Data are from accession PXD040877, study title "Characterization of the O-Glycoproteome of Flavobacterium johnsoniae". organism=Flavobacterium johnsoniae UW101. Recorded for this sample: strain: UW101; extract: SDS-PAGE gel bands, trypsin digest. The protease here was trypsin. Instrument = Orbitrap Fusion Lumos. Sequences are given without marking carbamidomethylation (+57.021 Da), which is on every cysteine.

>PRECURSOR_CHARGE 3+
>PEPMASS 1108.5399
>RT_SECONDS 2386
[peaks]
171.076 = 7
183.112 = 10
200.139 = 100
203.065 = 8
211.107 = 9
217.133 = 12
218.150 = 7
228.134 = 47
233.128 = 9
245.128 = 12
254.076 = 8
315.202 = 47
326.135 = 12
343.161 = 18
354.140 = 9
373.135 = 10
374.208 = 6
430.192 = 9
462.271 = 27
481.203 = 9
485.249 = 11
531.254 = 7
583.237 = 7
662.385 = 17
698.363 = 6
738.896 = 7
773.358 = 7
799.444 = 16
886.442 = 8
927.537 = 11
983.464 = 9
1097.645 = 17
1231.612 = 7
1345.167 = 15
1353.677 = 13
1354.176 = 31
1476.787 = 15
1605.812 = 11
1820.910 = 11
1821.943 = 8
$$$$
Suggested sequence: NIDSSTPFGTQQNLNTESYEGIKHSIFPAK
P(correct): 99%
Formula: C146H223N39O50
Calculated monoisotopic mass: 3322.6106 Da
Explained intensity: 81%
Bond coverage: 15 of 29
Protein: Ferredoxin-dependent glutamate synthase (Fjoh_2409, A5FH79)
Taxon: Flavobacterium johnsoniae
Neutral mass: 3322.598 Da
Ions assigned: 200.139: a2, 203.065: internal-DS, 211.107: b2-NH3, 217.133: internal-PF-CO, 218.150: y2, 228.134: b2, 245.128: internal-PF, 315.202: y3, 326.135: b3-NH3, 343.161: b3, 430.192: b4, 462.271: y4, 485.249: internal-HSIF, 531.254: internal-PFGTQ, 662.385: y6, 738.896: y13++, 799.444: y7, 927.537: y8, 1097.645: y10, 1231.612: y22++, 1345.167: y24-NH3++, 1353.677: y24++, 1354.176: y24++ isotope, 1476.787: y13, 1605.812: y14, 1820.910: y16